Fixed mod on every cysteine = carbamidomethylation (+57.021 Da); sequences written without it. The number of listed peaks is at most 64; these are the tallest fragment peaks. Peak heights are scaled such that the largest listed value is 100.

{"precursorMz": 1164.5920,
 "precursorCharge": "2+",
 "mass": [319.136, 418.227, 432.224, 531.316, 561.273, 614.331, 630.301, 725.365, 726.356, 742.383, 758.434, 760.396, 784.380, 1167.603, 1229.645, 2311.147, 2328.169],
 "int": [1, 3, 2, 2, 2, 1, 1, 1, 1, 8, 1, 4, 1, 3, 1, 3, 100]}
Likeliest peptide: NGFIQSLKDDPS[Dehydrated]QSANLLAEAK (prob. 0.10); else NGFIQSLKDDPSQS[Dehydrated]ANLLAEAK (prob. 0.10); else NGFIQSLKD[Dehydrated]DPSQSANLLAEAK (prob. 0.05); else NGFIQSLKDD[Dehydrated]PSQSANLLAEAK (prob. 0.05)
Too few site-determining ions to place the modification firmly.
Observed mass: 2327.169 Da
Identified fragments (top candidate):
- 418.227: y4
- 531.316: y5
- 758.434: y7
- 319.136: b3
- 432.224: b4
- 760.396: b7
- 742.383: b7-H2O
- 2328.169: precursor

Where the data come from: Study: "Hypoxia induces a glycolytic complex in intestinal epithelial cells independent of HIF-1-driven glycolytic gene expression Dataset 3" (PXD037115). Sample organism: Homo sapiens. Conditions of this sample: strain: Caco-2; material: cells. The peptides result from digestion with trypsin. Instrument = Q Exactive. Peaks come from MaxQuant's processed lists, in which most multiply charged fragments are given as 1+.